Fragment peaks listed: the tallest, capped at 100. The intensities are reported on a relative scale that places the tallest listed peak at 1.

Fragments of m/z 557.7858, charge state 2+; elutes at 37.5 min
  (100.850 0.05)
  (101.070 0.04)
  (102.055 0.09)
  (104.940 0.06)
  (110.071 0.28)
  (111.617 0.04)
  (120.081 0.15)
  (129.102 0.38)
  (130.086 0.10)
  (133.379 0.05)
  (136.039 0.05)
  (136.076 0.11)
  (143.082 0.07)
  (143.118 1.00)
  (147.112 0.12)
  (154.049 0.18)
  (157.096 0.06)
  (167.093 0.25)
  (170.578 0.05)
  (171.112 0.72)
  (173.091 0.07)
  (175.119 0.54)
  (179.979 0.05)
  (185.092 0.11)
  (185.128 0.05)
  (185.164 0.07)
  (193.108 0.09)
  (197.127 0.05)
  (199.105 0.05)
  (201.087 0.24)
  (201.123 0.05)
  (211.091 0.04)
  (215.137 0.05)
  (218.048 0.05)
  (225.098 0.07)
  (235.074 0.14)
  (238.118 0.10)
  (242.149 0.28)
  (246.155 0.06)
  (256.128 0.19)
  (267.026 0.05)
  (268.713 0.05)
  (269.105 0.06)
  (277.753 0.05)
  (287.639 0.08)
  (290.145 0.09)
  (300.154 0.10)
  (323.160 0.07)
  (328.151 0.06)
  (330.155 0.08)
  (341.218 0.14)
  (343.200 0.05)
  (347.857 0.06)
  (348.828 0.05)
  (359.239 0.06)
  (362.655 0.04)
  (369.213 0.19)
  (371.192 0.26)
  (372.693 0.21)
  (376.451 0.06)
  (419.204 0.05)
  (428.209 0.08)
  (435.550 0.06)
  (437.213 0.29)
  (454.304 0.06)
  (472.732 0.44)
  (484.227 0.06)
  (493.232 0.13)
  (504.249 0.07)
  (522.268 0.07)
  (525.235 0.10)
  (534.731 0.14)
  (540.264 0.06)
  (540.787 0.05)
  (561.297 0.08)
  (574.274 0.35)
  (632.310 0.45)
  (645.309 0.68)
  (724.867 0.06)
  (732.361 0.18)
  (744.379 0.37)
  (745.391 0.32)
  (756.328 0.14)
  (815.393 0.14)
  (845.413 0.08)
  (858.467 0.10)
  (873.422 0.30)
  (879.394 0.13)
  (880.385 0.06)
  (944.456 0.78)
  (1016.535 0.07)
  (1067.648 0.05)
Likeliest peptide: AVAEVAHFDR (confidence 99%)
Calculated mass: 1113.5567 Da; Error: +0.3 ppm; Matched intensity: 54%; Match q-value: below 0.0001; Order taken from the database: none
Interpreted peaks: 143.118 = a2; 944.456 = y8; 171.112 = b2; 645.309 = y5; 175.119 = y1; 472.732 = y8(2+); 744.379 = y6; 574.274 = y4; 873.422 = y7; 437.213 = y3; 242.149 = b3; 110.071 = imm H; 371.192 = b4; 201.087 = int. AE; 372.693 = y6(2+); 120.081 = imm F; 300.154 = int. VAE; 102.055 = imm E; 290.145 = y2; 428.209 = y7-18(2+); 173.091 = int. AE-28; 522.268 = y9(2+); 323.160 = y5(2+); 419.204 = y3-18

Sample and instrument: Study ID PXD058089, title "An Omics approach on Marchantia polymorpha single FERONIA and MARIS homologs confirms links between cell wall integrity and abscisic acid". The sample analysed here came from Marchantia polymorpha. For digestion, trypsin was used. The spectra come from Q Exactive Plus, and fragmentation was by HCD.